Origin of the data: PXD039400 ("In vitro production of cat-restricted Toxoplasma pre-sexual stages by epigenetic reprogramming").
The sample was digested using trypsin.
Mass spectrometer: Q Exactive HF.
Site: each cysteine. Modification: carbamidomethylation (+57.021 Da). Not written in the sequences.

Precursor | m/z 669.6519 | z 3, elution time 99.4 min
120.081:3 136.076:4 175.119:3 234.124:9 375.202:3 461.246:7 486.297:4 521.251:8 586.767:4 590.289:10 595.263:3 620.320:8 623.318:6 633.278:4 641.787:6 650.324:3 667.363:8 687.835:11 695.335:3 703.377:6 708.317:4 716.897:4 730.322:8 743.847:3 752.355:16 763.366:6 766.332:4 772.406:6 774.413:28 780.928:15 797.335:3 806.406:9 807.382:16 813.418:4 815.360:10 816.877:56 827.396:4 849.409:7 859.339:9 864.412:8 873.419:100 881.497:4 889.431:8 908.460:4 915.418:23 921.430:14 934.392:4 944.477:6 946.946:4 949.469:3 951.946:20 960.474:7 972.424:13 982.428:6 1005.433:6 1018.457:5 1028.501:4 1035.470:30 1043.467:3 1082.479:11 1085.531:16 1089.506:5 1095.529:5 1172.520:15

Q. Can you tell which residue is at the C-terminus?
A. Arginine, i.e. R.

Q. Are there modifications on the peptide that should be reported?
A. Nope.

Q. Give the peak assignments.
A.
* 175.119 = y1
* 461.246 = y4
* 590.289 = y5
* 703.377 = y6
* 774.413 = y7
* 889.431 = y8
* 960.474 = y9
* 1089.506 = y10
* 623.318 = y11^2+
* 687.835 = y12^2+
* 752.355 = y13^2+
* 816.877 = y14^2+
* 873.419 = y15^2+
* 946.946 = y16^2+
* 375.202 = b3
* 633.278 = b5
* 743.847 = y13-NH3^2+
* 864.412 = y15-H2O^2+
* 234.124 = a2
* 120.081 = immonium F

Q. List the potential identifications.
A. NFLEEEREADALEQGTR [almost certain, 99%]
Probably co-isolated: YTIVDDQHNDWVSCVR, charge 3, m/z 669.64; its peaks: y4 521.251, y5 620.320, y7 921.430, y8 1035.470, y9 1172.520